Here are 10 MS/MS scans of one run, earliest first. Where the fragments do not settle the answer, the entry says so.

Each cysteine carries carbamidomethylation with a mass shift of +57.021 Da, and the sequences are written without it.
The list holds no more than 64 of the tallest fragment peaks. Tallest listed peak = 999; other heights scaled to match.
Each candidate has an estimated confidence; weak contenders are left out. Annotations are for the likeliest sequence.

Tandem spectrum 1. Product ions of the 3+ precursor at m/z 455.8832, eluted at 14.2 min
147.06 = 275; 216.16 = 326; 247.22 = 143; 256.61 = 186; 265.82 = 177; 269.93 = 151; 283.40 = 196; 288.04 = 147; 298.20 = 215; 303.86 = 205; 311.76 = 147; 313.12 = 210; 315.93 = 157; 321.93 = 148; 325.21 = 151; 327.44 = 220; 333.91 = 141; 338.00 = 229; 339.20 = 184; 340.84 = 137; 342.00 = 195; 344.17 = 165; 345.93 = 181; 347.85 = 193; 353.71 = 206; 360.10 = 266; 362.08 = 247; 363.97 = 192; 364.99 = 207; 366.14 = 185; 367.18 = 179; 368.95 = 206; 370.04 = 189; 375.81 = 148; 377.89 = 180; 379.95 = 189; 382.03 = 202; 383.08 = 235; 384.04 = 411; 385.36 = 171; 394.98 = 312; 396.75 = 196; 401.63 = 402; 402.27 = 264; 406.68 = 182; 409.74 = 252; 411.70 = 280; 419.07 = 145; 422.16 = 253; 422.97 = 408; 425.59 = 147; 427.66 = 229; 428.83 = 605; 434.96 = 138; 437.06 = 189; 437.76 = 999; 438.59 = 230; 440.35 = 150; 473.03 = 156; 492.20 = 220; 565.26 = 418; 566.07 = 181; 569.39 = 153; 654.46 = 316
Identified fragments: 147.06 is y1 +K | 654.46 is y5 | 401.63 is y6++ +M(ox) | 402.27 is b4 | 565.26 is b5 +Y | 283.40 is b5++ | 566.07 is b5 isotope
Peptide call: KGTN(deam)YM(ox)YESKK 65%

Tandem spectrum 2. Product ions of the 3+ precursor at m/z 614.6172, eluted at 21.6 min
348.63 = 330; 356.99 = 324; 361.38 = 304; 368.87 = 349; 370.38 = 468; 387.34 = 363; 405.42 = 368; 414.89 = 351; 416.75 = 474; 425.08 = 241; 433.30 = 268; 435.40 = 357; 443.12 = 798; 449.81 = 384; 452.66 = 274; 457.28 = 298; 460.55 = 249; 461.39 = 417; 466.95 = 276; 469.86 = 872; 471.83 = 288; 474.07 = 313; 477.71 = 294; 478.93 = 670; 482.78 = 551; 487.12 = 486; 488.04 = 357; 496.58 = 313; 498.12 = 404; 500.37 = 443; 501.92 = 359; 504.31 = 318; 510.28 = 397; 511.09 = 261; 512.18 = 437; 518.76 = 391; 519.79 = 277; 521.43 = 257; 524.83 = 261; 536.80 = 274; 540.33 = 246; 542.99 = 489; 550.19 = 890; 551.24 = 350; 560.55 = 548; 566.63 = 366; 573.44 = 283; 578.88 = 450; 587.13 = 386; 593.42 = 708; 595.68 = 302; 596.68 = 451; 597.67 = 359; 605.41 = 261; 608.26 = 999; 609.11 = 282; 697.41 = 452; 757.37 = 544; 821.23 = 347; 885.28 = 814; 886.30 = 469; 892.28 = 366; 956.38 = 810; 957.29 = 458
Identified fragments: 550.19 is y4 | 885.28 is y7 +GMM(ox) | 542.99 is y9++ +QA | 593.42 is y10++ +T | 757.37 is b6 | 443.12 is y7++ or b7++ | 478.93 is y8++ or b8++ | 956.38 is y8 or b8 | 608.26 is precursor-H2O+++ | 551.24 is y4 isotope | 886.30 is y7 isotope
Peptide call: ELREQTQAGMM(ox)DCKK at M+1 70%; or ELREQTQAGM(ox)MDCKK at M+1 30%
The site of the modification is ambiguous.

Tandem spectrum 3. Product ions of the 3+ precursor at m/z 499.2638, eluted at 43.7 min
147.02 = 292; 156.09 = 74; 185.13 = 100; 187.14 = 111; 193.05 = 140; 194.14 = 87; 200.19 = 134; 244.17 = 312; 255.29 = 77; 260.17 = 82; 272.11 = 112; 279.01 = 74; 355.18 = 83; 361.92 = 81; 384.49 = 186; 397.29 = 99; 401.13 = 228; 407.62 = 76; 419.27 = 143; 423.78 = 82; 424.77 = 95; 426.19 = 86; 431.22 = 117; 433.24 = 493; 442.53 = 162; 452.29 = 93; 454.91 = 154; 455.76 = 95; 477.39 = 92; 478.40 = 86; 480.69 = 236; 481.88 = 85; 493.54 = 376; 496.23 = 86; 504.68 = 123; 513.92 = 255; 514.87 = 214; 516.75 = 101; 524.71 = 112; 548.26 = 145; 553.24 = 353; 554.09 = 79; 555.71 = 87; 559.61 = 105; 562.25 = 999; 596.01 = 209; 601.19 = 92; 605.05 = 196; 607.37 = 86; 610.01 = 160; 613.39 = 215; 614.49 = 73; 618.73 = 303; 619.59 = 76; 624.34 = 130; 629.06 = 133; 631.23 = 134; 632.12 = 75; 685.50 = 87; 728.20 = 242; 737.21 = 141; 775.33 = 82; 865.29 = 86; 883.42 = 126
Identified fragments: 147.02 is y1 +K | 260.17 is y2 +L | 631.23 is y5 +EEL | 883.42 is y7 +N(deam)H | 442.53 is y7++ | 548.26 is y9++ +IV | 272.11 is b2 +DR | 401.13 is b3 +E | 728.20 is b6 +IVN(deam) | 865.29 is b7 +H | 433.24 is b7++ | 562.25 is b9++ +EE | 618.73 is b10++ +L | 355.18 is y3-H2O | 496.23 is b4-H2O | 553.24 is b9-H2O++ | 244.17 is a2 | 493.54 is precursor-H2O+++
Peptide call: DREIVN(deam)HEELLK 99%
Molecular formula: C64H106N18O23 | Explained intensity: 46%

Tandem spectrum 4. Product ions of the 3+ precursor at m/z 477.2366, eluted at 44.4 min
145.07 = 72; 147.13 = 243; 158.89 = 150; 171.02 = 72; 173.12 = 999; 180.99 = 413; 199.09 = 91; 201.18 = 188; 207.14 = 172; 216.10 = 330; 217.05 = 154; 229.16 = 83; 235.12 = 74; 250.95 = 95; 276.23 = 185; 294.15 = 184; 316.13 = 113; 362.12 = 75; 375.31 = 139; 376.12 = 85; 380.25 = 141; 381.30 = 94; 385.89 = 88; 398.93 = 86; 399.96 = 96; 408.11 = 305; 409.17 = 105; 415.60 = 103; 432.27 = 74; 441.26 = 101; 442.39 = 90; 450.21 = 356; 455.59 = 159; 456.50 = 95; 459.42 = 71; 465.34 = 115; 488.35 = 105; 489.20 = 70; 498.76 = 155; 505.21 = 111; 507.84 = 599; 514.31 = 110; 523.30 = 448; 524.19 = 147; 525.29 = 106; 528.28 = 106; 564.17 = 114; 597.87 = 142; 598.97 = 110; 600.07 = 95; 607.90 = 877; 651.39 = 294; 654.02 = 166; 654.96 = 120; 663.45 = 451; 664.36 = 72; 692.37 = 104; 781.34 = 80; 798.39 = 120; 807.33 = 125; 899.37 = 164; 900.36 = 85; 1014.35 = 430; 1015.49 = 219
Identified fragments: 147.13 is y1 +K | 294.15 is y2 +F | 408.11 is y3 +N | 523.30 is y4 +N(deam) | 651.39 is y5 +K | 798.39 is y6 +F | 399.96 is y6++ | 899.37 is y7 +T | 450.21 is y7++ | 1014.35 is y8 +D | 507.84 is y8++ | 564.17 is y9++ +I | 607.90 is y10++ +S | 216.10 is b2 +SQ | 276.23 is y2-H2O | 505.21 is y4-H2O | 199.09 is b2-NH3 | 409.17 is y3 isotope | 524.19 is y4 isotope | 900.36 is y7 isotope | 1015.49 is y8 isotope
Peptide call: SQSIDTFKN(deam)NFK 50%; or SQSIDTFKNN(deam)FK 45%
The site of the modification is ambiguous.

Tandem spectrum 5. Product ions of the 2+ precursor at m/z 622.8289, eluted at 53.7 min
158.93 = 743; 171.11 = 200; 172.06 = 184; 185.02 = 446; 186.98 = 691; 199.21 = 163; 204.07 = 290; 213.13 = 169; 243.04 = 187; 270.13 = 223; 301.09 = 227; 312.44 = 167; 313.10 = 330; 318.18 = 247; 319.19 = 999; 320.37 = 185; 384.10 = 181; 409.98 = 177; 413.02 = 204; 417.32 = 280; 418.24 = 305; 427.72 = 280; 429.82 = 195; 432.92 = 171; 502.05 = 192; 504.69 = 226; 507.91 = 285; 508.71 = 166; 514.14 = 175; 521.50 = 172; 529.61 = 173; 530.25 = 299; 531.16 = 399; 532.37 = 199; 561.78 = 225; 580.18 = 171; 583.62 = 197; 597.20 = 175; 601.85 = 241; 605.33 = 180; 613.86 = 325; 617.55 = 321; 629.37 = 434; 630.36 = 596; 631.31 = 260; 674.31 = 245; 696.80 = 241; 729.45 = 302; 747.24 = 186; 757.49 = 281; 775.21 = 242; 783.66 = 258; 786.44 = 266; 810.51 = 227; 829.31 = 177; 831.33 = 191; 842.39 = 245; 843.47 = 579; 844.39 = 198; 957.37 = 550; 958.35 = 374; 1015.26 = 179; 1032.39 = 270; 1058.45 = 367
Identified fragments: 204.07 is y2 +GK | 319.19 is y3 +N(deam) | 418.24 is y4 +V | 531.16 is y5 +L | 630.36 is y6 +V | 729.45 is y7 +V | 786.44 is y8 +G | 843.47 is y9 +G | 957.37 is y10 +N | 1058.45 is y11 +T | 186.98 is b2 +DA | 301.09 is y3-H2O | 270.13 is b3-H2O | 384.10 is b4-H2O | 597.20 is b7-H2O | 158.93 is a2 | 613.86 is precursor-H2O++ | 631.31 is y6 isotope | 844.39 is y9 isotope | 958.35 is y10 isotope
Peptide call: DATNGGVVLVN(deam)GK 95%
Molecular formula: C52H89N15O20 | Explained intensity: 45%

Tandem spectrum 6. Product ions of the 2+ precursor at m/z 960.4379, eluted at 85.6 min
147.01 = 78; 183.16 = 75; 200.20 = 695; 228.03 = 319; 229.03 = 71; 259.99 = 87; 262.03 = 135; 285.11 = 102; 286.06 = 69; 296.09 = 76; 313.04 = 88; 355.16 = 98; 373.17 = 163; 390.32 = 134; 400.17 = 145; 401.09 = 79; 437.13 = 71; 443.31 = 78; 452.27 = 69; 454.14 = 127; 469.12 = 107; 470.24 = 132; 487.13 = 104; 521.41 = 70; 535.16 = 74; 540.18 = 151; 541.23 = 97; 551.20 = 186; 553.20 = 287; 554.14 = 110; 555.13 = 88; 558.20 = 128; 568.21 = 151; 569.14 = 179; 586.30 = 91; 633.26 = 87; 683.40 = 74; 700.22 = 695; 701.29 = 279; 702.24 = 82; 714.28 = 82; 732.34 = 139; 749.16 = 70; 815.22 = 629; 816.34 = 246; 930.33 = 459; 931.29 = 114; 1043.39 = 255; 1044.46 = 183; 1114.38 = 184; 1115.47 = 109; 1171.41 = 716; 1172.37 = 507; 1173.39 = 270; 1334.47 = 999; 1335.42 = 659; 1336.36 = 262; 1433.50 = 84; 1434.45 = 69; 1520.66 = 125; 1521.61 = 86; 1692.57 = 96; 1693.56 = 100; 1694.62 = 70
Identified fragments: 147.01 is y1 +K | 262.03 is y2 +D | 553.20 is y4 +YQ | 700.22 is y5 +F | 815.22 is y6 +N(deam) | 930.33 is y7 +D | 1043.39 is y8 +I | 1114.38 is y9 +A | 1171.41 is y10 +G | 1334.47 is y11 +Y | 1433.50 is y12 +V | 1520.66 is y13 +S | 1692.57 is y15 +GD | 228.03 is b2 +NL | 285.11 is b3 +G | 400.17 is b4 +D | 487.13 is b5 +S | 749.16 is b7 +VY | 373.17 is y3-NH3 | 535.16 is y4-H2O | 469.12 is b5-H2O | 568.21 is b6-H2O | 569.14 is b6-NH3 | 732.34 is b7-NH3 | 200.20 is a2 | 558.20 is a6 | 586.30 is b6 or y10++ | 554.14 is y4 isotope | 701.29 is y5 isotope | 816.34 is y6 isotope | 931.29 is y7 isotope | 1044.46 is y8 isotope | 1115.47 is y9 isotope | 1172.37 is y10 isotope | 1335.42 is y11 isotope | 1434.45 is y12 isotope | 1521.61 is y13 isotope | 1693.56 is y15 isotope
Peptide call: NLGDSVYGAIDN(deam)FYQDK 95%
Molecular formula: C85H122N20O31 | Explained intensity: 78%

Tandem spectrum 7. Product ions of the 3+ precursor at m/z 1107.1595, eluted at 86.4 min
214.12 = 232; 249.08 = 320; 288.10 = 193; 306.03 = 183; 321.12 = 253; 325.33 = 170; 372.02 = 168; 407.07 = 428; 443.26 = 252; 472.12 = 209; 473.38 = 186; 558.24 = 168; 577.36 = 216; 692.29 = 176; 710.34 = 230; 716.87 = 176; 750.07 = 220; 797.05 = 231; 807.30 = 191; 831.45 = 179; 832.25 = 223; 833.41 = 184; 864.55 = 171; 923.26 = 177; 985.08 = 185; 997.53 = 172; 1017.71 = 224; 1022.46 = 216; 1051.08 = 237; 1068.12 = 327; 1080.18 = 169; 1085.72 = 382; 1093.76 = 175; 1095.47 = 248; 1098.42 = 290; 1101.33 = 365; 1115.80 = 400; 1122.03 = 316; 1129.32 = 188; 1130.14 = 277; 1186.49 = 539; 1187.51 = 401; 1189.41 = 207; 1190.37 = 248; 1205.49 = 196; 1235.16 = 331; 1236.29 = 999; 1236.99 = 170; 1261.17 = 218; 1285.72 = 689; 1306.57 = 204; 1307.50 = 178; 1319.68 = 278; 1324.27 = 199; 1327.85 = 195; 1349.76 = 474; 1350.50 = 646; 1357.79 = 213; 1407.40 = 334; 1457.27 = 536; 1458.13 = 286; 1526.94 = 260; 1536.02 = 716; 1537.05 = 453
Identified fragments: 710.34 is y6 | 1101.33 is y9 +PYM | 832.25 is y14++ | 1093.76 is y18++ | 1122.03 is y19++ +G | 1186.49 is y20++ +E | 1236.29 is y21++ +V | 1285.72 is y22++ +V | 1350.50 is y23++ +E | 1536.02 is y27++ | 249.08 is b2 +TM(ox) | 306.03 is b3 +G | 750.07 is b7 | 692.29 is y6-H2O | 288.10 is b3-H2O | 831.45 is b8-H2O | 407.07 is y3 or b4 | 1457.27 is y25++ or b26++
Peptide call: TM(ox)GTTLEVVEGMQ(deam)FDRGYVSPYMSTDMEK 65%

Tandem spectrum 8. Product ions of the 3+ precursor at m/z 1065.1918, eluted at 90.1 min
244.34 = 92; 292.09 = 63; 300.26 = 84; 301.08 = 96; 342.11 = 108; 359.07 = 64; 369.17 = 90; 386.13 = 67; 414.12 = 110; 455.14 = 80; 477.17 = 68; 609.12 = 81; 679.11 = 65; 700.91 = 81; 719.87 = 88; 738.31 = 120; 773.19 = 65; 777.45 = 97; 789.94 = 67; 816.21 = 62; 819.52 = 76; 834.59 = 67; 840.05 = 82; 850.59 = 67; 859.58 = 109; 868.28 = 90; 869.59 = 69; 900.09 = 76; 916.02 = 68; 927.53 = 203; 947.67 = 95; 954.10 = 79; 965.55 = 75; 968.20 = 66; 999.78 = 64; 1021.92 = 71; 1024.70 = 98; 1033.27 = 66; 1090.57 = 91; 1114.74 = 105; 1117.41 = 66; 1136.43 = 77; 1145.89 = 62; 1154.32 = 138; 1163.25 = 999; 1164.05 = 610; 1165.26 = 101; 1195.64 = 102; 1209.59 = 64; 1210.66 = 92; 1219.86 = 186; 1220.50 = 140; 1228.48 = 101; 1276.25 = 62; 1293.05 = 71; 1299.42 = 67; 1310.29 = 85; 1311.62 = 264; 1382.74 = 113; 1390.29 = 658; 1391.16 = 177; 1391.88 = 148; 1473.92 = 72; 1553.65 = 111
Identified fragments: 1195.64 is y10 | 719.87 is y12++ +KD | 834.59 is y14++ +DN | 947.67 is y16++ +LI | 1163.25 is y20++ | 1219.86 is y21++ +L | 1390.29 is y24++ +PDE | 927.53 is y24+++ | 300.26 is b3 +LGE | 414.12 is b4 +N | 868.28 is b8 | 1136.43 is b11 +PNG | 1299.42 is b12 +Y | 999.78 is b18++ | 819.52 is y7-H2O | 1154.32 is y20-H2O++ | 1210.66 is y21-H2O++ | 609.12 is b6-NH3 | 738.31 is b7-NH3 | 386.13 is a4 | 1114.74 is y19++ or b20++
Peptide call: LGENPDELPNGYLIDNKDETQFTLTLDK at M+1 85%
Molecular formula: C140H218N34O51 | Explained intensity: 45%

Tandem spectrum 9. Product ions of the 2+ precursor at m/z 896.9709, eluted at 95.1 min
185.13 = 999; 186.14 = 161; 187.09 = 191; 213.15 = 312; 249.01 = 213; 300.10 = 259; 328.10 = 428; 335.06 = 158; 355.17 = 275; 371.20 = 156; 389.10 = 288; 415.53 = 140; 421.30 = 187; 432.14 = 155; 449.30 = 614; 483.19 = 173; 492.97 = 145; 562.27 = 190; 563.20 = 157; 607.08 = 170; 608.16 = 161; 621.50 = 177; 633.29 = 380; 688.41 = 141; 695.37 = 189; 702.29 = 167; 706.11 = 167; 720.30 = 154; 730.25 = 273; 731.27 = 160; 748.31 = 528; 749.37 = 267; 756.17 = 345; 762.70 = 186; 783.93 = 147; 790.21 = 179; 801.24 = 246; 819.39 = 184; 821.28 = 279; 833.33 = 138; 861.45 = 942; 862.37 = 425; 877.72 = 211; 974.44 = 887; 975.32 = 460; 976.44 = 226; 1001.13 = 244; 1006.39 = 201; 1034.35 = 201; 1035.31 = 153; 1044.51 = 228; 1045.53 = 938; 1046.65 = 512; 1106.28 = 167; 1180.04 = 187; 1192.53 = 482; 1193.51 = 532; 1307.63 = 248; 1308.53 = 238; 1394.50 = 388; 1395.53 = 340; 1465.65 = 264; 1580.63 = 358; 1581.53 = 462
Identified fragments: 335.06 is y3 +STK | 449.30 is y4 +N | 562.27 is y5 +I | 633.29 is y6 +A | 861.45 is y8 +IN(deam) | 974.44 is y9 +I | 1045.53 is y10 +A | 1192.53 is y11 +F | 1307.63 is y12 +D | 1394.50 is y13 +S | 1465.65 is y14 +A | 1580.63 is y15 +D | 213.15 is b2 +VI | 328.10 is b3 +D | 819.39 is b8 | 432.14 is y4-NH3 | 730.25 is b7-H2O | 801.24 is b8-H2O | 185.13 is a2 | 300.10 is a3 | 371.20 is a4 | 720.30 is a7 | 748.31 is y7 or b7 | 862.37 is y8 isotope | 975.32 is y9 isotope | 1046.65 is y10 isotope | 1308.53 is y12 isotope | 1395.53 is y13 isotope
Peptide call: VIDASDFAIIN(deam)AINSTK 98%
Molecular formula: C79H129N19O28 | Explained intensity: 60%

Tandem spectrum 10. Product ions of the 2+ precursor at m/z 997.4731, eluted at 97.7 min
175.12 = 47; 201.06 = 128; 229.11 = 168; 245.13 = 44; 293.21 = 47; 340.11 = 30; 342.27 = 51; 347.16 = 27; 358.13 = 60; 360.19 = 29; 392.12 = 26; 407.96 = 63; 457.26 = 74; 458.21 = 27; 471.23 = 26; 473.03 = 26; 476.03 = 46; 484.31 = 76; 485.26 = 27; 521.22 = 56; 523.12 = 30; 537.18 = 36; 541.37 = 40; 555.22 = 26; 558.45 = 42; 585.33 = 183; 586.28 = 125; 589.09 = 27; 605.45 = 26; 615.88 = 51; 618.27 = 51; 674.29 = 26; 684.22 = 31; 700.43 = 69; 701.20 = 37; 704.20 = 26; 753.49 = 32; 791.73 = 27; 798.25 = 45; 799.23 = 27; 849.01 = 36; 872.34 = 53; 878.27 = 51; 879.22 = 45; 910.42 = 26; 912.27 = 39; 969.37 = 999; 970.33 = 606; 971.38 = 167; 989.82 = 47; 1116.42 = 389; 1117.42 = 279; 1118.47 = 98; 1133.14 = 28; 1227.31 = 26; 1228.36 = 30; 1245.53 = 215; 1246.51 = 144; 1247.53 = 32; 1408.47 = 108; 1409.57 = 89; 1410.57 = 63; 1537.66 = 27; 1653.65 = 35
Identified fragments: 175.12 is y1 +R | 484.31 is y4 +PIV | 585.33 is y5 +T | 700.43 is y6 +D | 872.34 is y8 +GD | 969.37 is y9 +P | 1116.42 is y10 +F | 1245.53 is y11 +E | 1408.47 is y12 +Y | 1537.66 is y13 +E | 229.11 is b2 +DL | 342.27 is b3 +L | 457.26 is b4 +N(deam) | 878.27 is b7 +EYE | 201.06 is a2 | 458.21 is b4 isotope | 970.33 is y9 isotope | 1117.42 is y10 isotope | 1246.51 is y11 isotope
Peptide call: DLLN(deam)EYEFPGDDTPIVR 99%
Molecular formula: C89H132N20O32 | Explained intensity: 65%

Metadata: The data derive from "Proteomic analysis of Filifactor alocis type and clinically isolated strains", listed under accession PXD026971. The sample derives from Filifactor alocis. Sample conditions: material: cells; medium: fastidious anaerobe agar; time: 3 days; extract: tryptic digest (PreOmics iST). The peptides result from digestion with trypsin. The measurements used Orbitrap Fusion as the mass spectrometer and HCD for fragmentation. Low-resolution MS/MS; allow 0.5 m/z on fragment masses.